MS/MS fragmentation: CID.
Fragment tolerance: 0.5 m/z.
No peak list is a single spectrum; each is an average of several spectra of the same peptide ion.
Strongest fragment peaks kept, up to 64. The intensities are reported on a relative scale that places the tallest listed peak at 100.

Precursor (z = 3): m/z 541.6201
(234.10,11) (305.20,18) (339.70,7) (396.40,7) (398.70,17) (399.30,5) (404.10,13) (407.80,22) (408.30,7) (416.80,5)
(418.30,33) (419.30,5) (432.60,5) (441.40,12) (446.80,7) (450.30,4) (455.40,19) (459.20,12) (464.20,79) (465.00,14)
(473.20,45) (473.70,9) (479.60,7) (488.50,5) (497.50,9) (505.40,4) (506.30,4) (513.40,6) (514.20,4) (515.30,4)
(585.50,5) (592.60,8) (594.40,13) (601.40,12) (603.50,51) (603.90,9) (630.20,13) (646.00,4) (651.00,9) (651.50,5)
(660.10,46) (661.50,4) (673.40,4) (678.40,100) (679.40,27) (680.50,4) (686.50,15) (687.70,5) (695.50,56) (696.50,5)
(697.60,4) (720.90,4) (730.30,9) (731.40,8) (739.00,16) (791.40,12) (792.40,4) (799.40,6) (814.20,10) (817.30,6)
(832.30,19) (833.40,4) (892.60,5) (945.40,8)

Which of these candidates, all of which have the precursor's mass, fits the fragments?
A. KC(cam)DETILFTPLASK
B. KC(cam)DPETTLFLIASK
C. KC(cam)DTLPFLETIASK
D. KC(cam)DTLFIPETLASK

B: KC(cam)DPETTLFLIASK.

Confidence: 99%
Peak assignments: 234.10 is y2 | 305.20 is y3 | 339.70 is y6^2+ | 396.40 is y7^2+ | 404.10 is b3 | 407.80 is b7-H2O^2+ | 416.80 is b7^2+ | 418.30 is y4 | 419.30 is y4 isotope | 446.80 is y8^2+ | 464.20 is b8-H2O^2+ | 473.20 is b8^2+ | 497.50 is y9^2+ | 594.40 is b10-H2O^2+ | 601.40 is y11-H2O^2+ | 603.50 is b10^2+ | 630.20 is b5 | 651.00 is b11-H2O^2+ | 660.10 is b11^2+ | 678.40 is y6 | 679.40 is y6 isotope | 686.50 is b12-H2O^2+ | 695.50 is b12^2+ | 730.30 is b13-NH3^2+ or b13-H2O^2+ | 739.00 is b13^2+ or y13-H2O^2+ | 791.40 is y7 | 792.40 is y7 isotope | 832.30 is b7 | 833.40 is b7 isotope | 892.60 is y8 | 945.40 is b8